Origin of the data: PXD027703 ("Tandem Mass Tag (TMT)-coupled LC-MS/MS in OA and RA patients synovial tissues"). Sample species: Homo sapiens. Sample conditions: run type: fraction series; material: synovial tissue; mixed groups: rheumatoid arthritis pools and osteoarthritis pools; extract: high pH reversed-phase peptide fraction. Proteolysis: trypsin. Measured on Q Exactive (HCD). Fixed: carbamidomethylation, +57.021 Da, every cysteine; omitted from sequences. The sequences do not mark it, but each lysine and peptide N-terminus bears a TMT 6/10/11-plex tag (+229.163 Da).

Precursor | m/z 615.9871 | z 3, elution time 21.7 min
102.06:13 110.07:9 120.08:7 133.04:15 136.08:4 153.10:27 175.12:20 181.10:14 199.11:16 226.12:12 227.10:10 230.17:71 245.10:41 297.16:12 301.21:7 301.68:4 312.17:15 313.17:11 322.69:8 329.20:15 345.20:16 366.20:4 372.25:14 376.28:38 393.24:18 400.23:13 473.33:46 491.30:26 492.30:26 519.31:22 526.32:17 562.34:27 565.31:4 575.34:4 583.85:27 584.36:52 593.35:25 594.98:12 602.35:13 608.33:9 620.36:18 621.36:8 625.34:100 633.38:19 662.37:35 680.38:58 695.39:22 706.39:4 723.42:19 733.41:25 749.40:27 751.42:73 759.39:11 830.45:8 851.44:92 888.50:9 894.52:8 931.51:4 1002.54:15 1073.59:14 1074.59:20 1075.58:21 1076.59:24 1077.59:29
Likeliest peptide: YVTSAPM[+15.9949]PEPQAPGR [0.99]
PTMs: oxidation on M7
Chemical formula: C78[13C]4H129N20[15N]O25S
Precursor error: +5.5 ppm
Matched intensity: 47%
Bond coverage: 10 of 14
Measured neutral mass: 1844.939 Da
Stretches of unproven order: P6-M7, P8-E9, P10-Q11, P13-G14
Peak labels: y6 = 625.34, y8 = 851.44, b5 = 751.42, cleaved tag = 230.17, b4 = 680.38, b4-H2O = 662.37, b2 = 492.30, b3 = 593.35, b5-H2O = 733.41, y1 = 175.12, a5 = 723.42, b1 = 393.24, y3 = 329.20, y3-NH3 = 312.17, E immonium = 102.06, y4 = 400.23, internal-APG = 226.12, internal-PQA = 297.16, y6++ = 313.17, b3-H2O = 575.34, b7-CH4SO = 931.51, Y immonium = 136.08